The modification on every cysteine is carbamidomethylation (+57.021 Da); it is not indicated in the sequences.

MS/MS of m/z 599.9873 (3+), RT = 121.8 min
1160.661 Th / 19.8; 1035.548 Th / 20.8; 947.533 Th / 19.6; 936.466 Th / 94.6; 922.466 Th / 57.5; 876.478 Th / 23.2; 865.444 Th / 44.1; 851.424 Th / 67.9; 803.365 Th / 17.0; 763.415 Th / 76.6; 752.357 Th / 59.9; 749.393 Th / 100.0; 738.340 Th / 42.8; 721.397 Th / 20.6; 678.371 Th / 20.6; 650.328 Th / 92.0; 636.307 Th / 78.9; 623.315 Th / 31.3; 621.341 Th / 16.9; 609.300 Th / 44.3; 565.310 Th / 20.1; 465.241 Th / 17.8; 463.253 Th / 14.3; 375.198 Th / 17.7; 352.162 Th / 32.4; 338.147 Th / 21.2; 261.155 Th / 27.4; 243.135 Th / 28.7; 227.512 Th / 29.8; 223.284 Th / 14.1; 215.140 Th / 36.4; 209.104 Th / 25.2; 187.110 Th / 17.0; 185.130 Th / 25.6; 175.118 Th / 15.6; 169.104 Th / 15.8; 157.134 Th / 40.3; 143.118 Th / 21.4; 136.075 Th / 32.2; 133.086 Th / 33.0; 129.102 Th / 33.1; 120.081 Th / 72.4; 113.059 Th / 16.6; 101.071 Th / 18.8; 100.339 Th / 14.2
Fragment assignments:
261.155	y2
609.300	y5
738.340	y6
851.424	y7
922.466	y8
1035.548	y9
209.104	b2
352.162	b3
465.241	b4
650.328	b6
763.415	b7
947.533	b9
129.102	y1-H2O
101.071	immonium Q
120.081	immonium F
Putative peptide: AHE[Methyl]IQGIIALENSFNK
Match probability: 0.85
Elemental formula: C80H128N22O25; Calculated monoisotopic mass: 1796.9421 Da; Share of listed intensity explained: 41%; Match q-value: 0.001; Source protein: Probable 2-methylcitrate dehydratase (PDH1, Q12428); Protein positions: 179-194; Order not fixed by the main ion series: A1-H2, Q5-G6, N12-F14, N15-K16

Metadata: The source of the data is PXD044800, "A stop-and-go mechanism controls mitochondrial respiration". Taxon: Saccharomyces cerevisiae. Sample conditions: material: mitochondria. Peptides were generated by digestion with trypsin. MS/MS acquired on Orbitrap Exploris 480.